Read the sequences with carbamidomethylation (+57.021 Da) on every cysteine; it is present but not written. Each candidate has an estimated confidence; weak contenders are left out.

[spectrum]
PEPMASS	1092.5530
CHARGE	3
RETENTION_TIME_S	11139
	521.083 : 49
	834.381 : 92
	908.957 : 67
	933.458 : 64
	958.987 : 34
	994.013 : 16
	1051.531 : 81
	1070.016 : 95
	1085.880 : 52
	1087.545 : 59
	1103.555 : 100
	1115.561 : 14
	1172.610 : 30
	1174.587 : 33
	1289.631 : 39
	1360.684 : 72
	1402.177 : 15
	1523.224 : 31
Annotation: y8 (834.38), y9 (933.46), y11 (1103.56), y12 (1174.59), y13 (1289.63), y14 (1360.68), b16++ (908.96), b18++ (994.01), b19++ (1051.53), b21++ (1115.56)
Top candidate: SNLQVDHPRLELIEGDVADAGLVTQAAAGCR
Conf.: high
Could also be: none found
Modifications: only the fixed ones; Formula: C137H227N43O48S; Theoretical neutral mass: 3274.6364 Da; Bond coverage: 8 of 30; Source protein: NAD-dependent epimerase/dehydratase family protein (PP_0501, Q88QJ1); Position in protein: 42-72

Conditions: The specimen is from Pseudomonas putida KT2440. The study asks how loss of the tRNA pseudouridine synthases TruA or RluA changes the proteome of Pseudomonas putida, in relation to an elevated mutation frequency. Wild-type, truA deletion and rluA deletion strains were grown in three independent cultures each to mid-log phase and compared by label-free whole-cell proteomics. The protein sample was treated with trypsin for digestion. What were the spectra measured on? LTQ Orbitrap XL.